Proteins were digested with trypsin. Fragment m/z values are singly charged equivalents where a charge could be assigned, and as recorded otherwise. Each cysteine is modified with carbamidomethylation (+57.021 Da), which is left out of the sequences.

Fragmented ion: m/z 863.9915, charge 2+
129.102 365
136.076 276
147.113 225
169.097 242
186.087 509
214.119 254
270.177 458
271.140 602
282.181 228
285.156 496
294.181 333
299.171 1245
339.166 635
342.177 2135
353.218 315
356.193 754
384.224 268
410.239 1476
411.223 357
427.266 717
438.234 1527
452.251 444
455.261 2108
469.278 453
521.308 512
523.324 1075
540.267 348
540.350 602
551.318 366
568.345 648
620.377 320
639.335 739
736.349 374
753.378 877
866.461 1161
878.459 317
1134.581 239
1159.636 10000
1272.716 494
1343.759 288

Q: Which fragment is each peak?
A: 147.113 y1, 294.181 y2, 521.308 y4, 620.377 y5, 878.459 y7, 1159.636 y10, 1272.716 y11, 1343.759 y12, 384.224 b4, 455.261 b5, 568.345 b6, 129.102 y1-H2O, 438.234 b5-NH3, 551.318 b6-NH3, 427.266 a5, 540.350 a6, 169.097 internal PA, 186.087 internal NA, 214.119 internal VN, 271.140 internal GVN, 282.181 internal AIP, 285.156 internal VNA, 299.171 internal NAI, 342.177 internal GVNA, 353.218 internal AIPA, 411.223 internal PAIE, 540.267 internal PAIEE, 639.335 internal PAIEEV

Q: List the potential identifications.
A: IGVNAIPAIEEVNIFK
Estimated confidence: very strong, 99%

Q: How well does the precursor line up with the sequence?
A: Compared with the calculated m/z (863.9905), the error amounts to +1.1 ppm.

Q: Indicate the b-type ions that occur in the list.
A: b4, b5 and b6.